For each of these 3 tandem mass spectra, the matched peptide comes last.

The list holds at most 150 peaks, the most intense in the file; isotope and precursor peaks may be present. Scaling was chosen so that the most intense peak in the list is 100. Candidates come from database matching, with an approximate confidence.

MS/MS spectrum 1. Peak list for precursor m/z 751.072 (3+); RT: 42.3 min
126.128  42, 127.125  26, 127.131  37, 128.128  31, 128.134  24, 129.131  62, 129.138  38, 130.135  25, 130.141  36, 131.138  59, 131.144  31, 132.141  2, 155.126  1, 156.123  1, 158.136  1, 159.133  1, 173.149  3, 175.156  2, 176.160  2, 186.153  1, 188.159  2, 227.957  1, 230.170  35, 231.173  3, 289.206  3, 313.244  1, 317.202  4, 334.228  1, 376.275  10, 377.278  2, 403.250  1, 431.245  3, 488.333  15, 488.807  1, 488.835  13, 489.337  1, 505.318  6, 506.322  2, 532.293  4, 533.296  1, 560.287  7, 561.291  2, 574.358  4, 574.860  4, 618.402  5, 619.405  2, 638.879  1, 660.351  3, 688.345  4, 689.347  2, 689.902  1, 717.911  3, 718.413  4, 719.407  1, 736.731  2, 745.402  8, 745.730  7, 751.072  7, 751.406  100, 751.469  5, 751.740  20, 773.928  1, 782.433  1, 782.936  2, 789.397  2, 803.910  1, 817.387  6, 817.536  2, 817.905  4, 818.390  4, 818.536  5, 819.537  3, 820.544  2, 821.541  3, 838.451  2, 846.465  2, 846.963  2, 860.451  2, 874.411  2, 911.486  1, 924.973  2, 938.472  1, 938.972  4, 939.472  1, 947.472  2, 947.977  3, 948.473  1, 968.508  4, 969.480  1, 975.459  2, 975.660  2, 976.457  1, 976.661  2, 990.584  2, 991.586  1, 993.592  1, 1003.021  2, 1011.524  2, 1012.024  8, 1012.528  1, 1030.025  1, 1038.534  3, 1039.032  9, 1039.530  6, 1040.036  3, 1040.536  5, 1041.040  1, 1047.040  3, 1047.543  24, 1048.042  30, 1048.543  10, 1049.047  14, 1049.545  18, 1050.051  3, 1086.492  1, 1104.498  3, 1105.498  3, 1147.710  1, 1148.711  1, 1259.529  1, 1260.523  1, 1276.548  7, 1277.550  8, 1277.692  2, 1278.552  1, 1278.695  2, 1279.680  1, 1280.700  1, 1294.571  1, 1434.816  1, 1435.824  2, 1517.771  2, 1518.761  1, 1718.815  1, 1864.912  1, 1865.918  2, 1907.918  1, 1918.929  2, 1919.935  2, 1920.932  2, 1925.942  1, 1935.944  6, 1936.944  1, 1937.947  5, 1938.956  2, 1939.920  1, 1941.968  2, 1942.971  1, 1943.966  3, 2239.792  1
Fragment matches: 126.128 [reporter ion] | 127.125 [reporter ion] | 127.131 [reporter ion] | 128.128 [reporter ion] | 128.134 [reporter ion] | 129.131 [reporter ion] | 129.138 [reporter ion] | 130.135 [reporter ion] | 130.141 [reporter ion] | 131.138 [reporter ion] | 131.144 [reporter ion] | 132.141 [reporter ion isotope] | 230.170 [whole tag] | 231.173 [whole tag isotope] | 289.206 [a1] | 317.202 [b1] | 376.275 [y1] | 377.278 [y1 isotope] | 403.250 [a2] | 431.245 [b2] | 488.333 [y4 2+] | 488.835 [y4 2+ isotope] | 489.337 [y4 2+ 2nd isotope] | 505.318 [y2] | 506.322 [y2 isotope] | 532.293 [a3] | 533.296 [a3 isotope] | 560.287 [b3] | 561.291 [b3 isotope] | 574.358 [y6 2+] | 574.860 [y6 2+ isotope] | 618.402 [y3] | 619.405 [y3 isotope] | 638.879 [y7 2+] | 660.351 [a4] | 688.345 [b4] | 689.347 [b4 isotope] | 717.911 [y9 2+] | 718.413 [y9 2+ isotope] | 745.402 [precursor-NH3 3+] | 745.730 [precursor-NH3 3+ isotope] | 751.072 [precursor 3+] | 773.928 [y10-NH3 2+] | 782.433 [y10 2+] | 782.936 [y10 2+ isotope] | 789.397 [a5] | 817.387 [b5] | 818.390 [b5 isotope] | 846.465 [y11 2+] | 846.963 [y11 2+ isotope] | 874.411 [b6] | 938.472 [b13 2+] | 975.459 [b7] | 975.660 [y4] | 976.457 [b7 isotope] | 976.661 [y4 isotope] | 1086.492 [b8-H2O] | 1104.498 [b8] | 1105.498 [b8 isotope] | 1147.710 [y6] | 1148.711 [y6 isotope] | 1259.529 [b10-NH3] | 1260.523 [b10-NH3 isotope] | 1276.548 [b10] | 1277.550 [b10 isotope] | 1278.552 [b10 2nd isotope] | 1434.816 [y9] | 1435.824 [y9 isotope]
Rank 1: [+229.1629]-SNEQEGTEGDK[+229.1629]IEK[+229.1629] (confidence 0.99)
Formula: C86[13C]12H162N21[15N]3O35; Order not fixed by the main ion series: G9-D10

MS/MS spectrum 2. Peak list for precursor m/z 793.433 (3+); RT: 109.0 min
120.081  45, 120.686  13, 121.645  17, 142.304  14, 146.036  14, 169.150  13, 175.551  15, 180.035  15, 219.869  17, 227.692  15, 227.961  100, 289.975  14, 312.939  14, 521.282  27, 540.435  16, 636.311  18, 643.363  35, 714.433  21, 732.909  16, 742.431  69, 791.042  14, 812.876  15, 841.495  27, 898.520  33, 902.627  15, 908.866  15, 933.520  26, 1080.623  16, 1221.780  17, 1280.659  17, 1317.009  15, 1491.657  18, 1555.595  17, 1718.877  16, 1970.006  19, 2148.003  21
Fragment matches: 120.081 [immonium F] | 521.282 [y4] | 636.311 [y5] | 643.363 [b5] | 714.433 [a6] | 742.431 [b6] | 841.495 [b7] | 898.520 [b8] | 933.520 [y8] | 1080.623 [b10-H2O] | 1280.659 [y11]
Rank 1: [+229.1629]-AVEGGVVGVTFAEIIADQFAR (confidence 0.90)
Formula: C105[13C]4H173N26[15N]O32; Order not fixed by the main ion series: A1-G5, V9-T10, F11-E13, I14-A16, Q18-R21

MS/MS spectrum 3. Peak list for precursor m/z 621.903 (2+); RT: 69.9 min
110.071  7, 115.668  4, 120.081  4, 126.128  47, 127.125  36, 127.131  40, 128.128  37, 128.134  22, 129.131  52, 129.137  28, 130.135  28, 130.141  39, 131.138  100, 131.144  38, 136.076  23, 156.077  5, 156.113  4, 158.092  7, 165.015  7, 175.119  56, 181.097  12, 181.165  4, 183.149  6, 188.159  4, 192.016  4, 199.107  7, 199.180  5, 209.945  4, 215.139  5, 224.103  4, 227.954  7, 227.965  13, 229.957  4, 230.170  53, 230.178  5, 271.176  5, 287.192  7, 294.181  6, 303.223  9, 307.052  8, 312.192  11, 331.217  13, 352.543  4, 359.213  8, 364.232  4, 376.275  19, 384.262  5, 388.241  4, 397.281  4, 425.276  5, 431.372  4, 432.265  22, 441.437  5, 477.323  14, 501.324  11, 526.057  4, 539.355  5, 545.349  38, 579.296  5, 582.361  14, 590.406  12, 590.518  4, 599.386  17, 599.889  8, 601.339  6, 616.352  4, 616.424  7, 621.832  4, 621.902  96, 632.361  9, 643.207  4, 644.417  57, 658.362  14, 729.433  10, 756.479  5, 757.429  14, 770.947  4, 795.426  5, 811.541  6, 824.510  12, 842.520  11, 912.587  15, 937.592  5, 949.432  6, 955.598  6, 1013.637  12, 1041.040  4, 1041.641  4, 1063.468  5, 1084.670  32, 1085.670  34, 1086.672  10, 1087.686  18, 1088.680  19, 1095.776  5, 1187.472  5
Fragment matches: 126.128 [reporter ion] | 127.125 [reporter ion] | 127.131 [reporter ion] | 128.128 [reporter ion] | 128.134 [reporter ion] | 129.131 [reporter ion] | 129.137 [reporter ion] | 130.135 [reporter ion] | 130.141 [reporter ion] | 131.138 [reporter ion] | 131.144 [reporter ion] | 158.092 [y1-NH3] | 175.119 [y1] | 230.170 [whole tag] | 271.176 [y2-NH3] | 294.181 [int(PTL-H2O)] | 303.223 [a1] | 312.192 [int(PTL)] | 331.217 [b1] | 384.262 [y3-NH3] | 425.276 [int(PTLI)] | 432.265 [b2] | 545.349 [b3] | 582.361 [y5-NH3] | 599.386 [y5] | 616.424 [a4] | 621.902 [precursor 2+] | 644.417 [b4] | 811.541 [y7] | 824.510 [b6-H2O] | 842.520 [b6] | 912.587 [y8] | 937.592 [b7-H2O] | 955.598 [b7]
Rank 1: [+229.1629]-TTLVPTLIR (confidence 0.99)
Formula: C54[13C]4H104N13[15N]O15; Order not fixed by the main ion series: P5-T6

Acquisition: In terms of species, the sample is from Drosophila melanogaster. Conditions of this sample: material: embryos; time: 18-24 h after egg laying; extract: anti-HA immunoprecipitation; mixed conditions: BRWD3-HA IP and Oregon-R control IP, 3 replicates each. Protease for the digest: trypsin. Instrument used: Orbitrap Fusion. Fragmentation used: HCD.